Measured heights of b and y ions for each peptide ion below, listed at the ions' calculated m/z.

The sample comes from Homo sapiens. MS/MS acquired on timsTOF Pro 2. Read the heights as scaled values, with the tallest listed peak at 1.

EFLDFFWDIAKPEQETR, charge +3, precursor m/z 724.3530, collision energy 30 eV
	276.167/0.412 (y2+)
	277.118/0.510 (b2+)
	380.185/0.422 (y6++)
	444.233/0.412 (y7++)
	479.751/0.637 (y8++)
	505.229/0.098 (b4+)
	533.268/0.098 (y4+)
	536.293/1.000 (y9++)
	593.807/0.627 (y10++)
	662.310/0.235 (y5+)
	686.846/0.931 (y11++)
	759.363/0.569 (y6+)
	760.381/0.412 (y12++)
	833.915/0.520 (y13++)
	887.458/0.274 (y7+)
	891.428/0.549 (y14++)
	947.970/0.745 (y15++)
	948.446/0.588 (b15++)
	958.495/0.529 (y8+)
	1071.579/0.118 (y9+)

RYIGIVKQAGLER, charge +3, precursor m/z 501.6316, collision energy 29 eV
	304.162/0.235 (y2+)
	320.172/0.206 (b2+)
	417.246/0.141 (y3+)
	433.256/0.076 (b3+)
	450.767/0.153 (y8++)
	474.267/0.253 (y4+)
	479.795/0.271 (b8++)
	490.277/0.494 (b4+)
	515.314/0.353 (b9++)
	545.304/0.294 (y5+)
	603.361/1.000 (b5+)
	664.888/0.065 (b12++)
	673.363/0.406 (y6+)
	702.430/0.353 (b6+)
	801.458/0.418 (y7+)
	830.525/0.312 (b7+)
	900.526/0.171 (y8+)
	1070.632/0.153 (y10+)

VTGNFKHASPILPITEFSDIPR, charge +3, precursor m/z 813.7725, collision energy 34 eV
	272.172/0.143 (y2+)
	372.188/0.180 (b4+)
	385.256/0.062 (y3+)
	428.227/0.366 (b8++)
	432.217/0.174 (y7++)
	471.743/0.161 (b9++)
	482.740/0.230 (y8++)
	500.283/0.224 (y4+)
	519.256/0.385 (b5+)
	520.270/0.404 (b10++)
	539.282/0.292 (y9++)
	576.812/0.354 (b11++)
	587.315/0.161 (y5+)
	587.809/0.895 (y10++)
	633.354/1.000 (b12++)
	644.351/0.360 (y11++)
	681.880/0.323 (b13++)
	734.383/0.354 (y6+)
	738.422/0.137 (b14++)
	749.419/0.292 (y13++)
	784.410/0.298 (b7+)
	788.946/0.161 (b15++)
	792.935/0.137 (y14++)
	853.467/0.168 (b16++)
	855.447/0.397 (b8+)
	863.426/0.137 (y7+)
	942.479/0.404 (b9+)
	964.473/0.267 (y8+)
	970.517/0.546 (b18++)
	1028.031/0.286 (b19++)
	1077.557/0.186 (y9+)
	1084.573/0.168 (b20++)
	1120.097/0.186 (y20++)
	1133.099/0.137 (b21++)
	1152.616/0.280 (b11+)
	1174.610/0.466 (y10+)
	1265.700/0.311 (b12+)
	1287.694/0.155 (y11+)

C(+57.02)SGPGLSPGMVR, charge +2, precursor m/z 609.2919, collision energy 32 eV
	274.187/0.106 (y2+)
	305.091/0.119 (b3+)
	402.144/0.168 (b4+)
	405.228/0.198 (y3+)
	459.166/0.096 (b5+)
	462.249/0.040 (y4+)
	559.302/1.000 (y5+)
	572.250/0.083 (b6+)
	646.334/0.858 (y6+)
	659.282/0.073 (b7+)
	759.418/0.036 (y7+)
	816.440/0.139 (y8+)
	913.492/0.228 (y9+)
	970.514/0.360 (y10+)
	1057.546/0.155 (y11+)